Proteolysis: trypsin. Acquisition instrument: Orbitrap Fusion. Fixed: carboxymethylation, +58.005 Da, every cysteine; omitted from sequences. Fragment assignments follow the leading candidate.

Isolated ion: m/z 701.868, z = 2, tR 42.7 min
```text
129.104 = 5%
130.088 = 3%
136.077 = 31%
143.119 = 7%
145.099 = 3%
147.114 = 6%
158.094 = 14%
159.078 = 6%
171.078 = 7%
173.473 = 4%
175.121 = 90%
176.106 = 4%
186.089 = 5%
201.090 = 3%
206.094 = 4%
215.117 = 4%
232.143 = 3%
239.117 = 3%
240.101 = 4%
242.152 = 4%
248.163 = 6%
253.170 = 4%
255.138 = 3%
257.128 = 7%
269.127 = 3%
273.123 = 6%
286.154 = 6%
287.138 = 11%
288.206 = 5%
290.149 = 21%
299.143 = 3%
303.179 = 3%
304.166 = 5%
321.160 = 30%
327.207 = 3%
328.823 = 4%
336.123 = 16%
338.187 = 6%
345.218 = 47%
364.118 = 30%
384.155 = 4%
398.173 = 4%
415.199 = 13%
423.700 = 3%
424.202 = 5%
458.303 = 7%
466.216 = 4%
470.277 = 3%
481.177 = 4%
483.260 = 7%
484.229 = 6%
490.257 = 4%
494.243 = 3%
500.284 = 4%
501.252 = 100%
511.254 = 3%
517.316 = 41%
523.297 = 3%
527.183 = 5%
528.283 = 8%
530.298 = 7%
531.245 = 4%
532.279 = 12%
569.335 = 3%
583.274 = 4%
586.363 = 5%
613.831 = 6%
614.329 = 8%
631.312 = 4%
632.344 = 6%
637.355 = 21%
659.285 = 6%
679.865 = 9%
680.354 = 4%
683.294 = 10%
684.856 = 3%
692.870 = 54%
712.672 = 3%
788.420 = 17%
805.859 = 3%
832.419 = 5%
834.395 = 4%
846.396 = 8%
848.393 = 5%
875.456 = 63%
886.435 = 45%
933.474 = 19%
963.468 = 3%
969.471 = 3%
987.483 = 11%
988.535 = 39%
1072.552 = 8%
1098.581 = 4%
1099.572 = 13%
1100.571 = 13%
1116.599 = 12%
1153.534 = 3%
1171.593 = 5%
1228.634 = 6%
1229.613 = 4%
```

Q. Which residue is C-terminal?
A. That is arginine (R).

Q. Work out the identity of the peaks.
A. y1 +R (175.121); y2 +G (232.143); y3 +A (303.179); y5 +TI (517.316); y6 +D (632.344); y8 +EA (832.419); y9 +T (933.474); y12^2+ +ALR (637.355); b2 +EA (201.090); b4 +LR (470.277); b8 (886.435); b9 +T (987.483); b9^2+ (494.243); b10 +I (1100.571); b11 +A (1171.593); b12 +G (1228.634); y1-NH3 (158.094); y2-NH3 (215.117); y3-NH3 (286.154); y5-NH3 (500.284); y6-H2O (614.329); y10-NH3 (1072.552); b9-H2O (969.471); parent-H2O^2+ (692.870); internal IAG (242.152)

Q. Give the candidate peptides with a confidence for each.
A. EALRTEADTIAGR, 0.99

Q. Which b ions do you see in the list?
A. b2, b4, b8, b9, b10, b11 and b12.

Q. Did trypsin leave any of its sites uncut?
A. Yes: after R4 (1 in all).

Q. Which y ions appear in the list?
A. y1, y2, y3, y5, y6, y8, y9 and y12.